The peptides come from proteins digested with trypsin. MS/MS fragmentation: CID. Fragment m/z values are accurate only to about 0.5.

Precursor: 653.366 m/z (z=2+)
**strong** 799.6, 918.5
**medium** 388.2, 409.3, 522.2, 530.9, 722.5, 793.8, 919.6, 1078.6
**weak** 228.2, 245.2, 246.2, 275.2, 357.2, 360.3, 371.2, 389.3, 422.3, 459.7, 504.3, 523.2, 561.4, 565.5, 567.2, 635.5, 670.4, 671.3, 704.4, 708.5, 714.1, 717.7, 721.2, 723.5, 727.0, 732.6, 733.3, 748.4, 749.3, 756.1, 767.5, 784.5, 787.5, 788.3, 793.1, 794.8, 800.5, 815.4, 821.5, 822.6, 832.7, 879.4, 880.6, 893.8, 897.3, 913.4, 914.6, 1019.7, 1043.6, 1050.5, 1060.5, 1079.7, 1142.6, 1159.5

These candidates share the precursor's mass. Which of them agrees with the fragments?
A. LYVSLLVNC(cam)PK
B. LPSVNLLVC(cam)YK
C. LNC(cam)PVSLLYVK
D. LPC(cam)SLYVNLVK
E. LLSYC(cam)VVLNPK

C, sequence LNC(cam)PVSLLYVK. Matched b and y ions per candidate: 3 for A, 2 for B, 16 for C, 4 for D and 2 for E.

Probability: 99%
Fragment annotation:
  246.2 y2 +VK
  409.3 y3 +Y
  522.2 y4 +L
  722.5 y6 +SL
  821.5 y7 +V
  918.5 y8 +P
  459.7 y8 2+
  1078.6 y9 +C(cam)
  388.2 b3 +LNC(cam)
  671.3 b6 +PVS
  784.5 b7 +L
  897.3 b8 +L
  1060.5 b9 +Y
  1159.5 b10 +V
  504.3 y4-H2O
  530.9 y9-H2O 2+
  371.2 b3-NH3
  567.2 b5-NH3
  879.4 b8-H2O
  880.6 b8-NH3
  1142.6 b10-NH3
  389.3 b3 isotope
  523.2 y4 isotope
  723.5 y6 isotope
  822.6 y7 isotope
  919.6 y8 isotope
  1079.7 y9 isotope